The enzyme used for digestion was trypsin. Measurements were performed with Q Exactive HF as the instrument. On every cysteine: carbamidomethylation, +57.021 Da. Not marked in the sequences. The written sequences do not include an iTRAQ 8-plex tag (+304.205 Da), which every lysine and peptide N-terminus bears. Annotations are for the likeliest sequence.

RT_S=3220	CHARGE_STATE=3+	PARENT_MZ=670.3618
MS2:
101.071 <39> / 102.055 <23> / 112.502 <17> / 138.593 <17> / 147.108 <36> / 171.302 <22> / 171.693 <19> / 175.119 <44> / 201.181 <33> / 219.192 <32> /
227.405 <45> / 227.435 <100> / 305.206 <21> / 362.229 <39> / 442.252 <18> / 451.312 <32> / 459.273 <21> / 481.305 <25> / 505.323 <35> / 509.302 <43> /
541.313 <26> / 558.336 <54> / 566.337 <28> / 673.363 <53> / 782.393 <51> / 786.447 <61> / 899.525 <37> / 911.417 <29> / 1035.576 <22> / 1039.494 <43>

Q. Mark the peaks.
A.
y1	175.12
y4	459.27
y5	558.34
y6	673.36
y7	786.45
y8	899.53
b1	362.23
b2	509.30
b5	782.39
b7	1039.49
y5-NH3	541.31
a2	481.31
imm Q	101.07
imm E	102.06

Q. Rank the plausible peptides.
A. {"GFGTDEQAIIDVVANR": "90%"}